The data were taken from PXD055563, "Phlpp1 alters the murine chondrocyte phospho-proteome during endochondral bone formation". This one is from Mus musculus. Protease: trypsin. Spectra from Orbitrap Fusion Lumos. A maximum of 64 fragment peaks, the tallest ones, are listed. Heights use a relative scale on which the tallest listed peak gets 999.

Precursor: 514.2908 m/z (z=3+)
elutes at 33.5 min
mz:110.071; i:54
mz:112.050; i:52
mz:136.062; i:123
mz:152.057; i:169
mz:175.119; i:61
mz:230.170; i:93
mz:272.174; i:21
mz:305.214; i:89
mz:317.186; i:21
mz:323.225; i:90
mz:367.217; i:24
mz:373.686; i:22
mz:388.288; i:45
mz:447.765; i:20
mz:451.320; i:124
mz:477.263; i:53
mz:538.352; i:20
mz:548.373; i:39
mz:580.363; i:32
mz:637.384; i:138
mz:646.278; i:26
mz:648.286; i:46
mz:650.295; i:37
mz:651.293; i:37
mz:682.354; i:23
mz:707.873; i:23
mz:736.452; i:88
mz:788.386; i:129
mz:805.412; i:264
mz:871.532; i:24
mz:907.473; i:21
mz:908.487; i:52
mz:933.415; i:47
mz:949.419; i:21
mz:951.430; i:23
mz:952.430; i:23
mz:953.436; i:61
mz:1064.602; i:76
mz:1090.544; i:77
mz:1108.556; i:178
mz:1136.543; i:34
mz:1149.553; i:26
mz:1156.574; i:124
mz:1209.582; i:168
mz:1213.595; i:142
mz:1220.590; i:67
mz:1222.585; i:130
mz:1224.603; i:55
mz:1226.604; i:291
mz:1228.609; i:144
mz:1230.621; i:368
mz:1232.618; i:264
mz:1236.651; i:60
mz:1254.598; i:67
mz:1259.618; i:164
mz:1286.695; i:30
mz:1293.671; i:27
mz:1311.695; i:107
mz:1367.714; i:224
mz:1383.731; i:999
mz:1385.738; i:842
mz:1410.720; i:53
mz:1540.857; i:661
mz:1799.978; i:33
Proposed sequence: (+304.21)-GDRGDVGEK(+304.21)
Posterior probability: 0.90
Modified residues: a TMTpro tag on the N-terminus and a TMTpro tag on K9
Elemental formula: C52[13C]14H111N15[15N]4O22
Monoisotopic mass: 1539.8502 Da
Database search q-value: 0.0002
Protein: Collagen alpha-1(II) chain (Col2a1, P28481)
Protein positions: 765-773
Observed mass: 1539.851 Da
Fragment assignments:
* 305.214 = cleaved tag
* 317.186 = b3++
* 451.320 = y1
* 477.263 = b2
* 580.363 = y2
* 637.384 = y3
* 736.452 = y4
* 788.386 = b5-NH3
* 805.412 = b5
* 1064.602 = y7
* 1090.544 = b8
* 1540.857 = p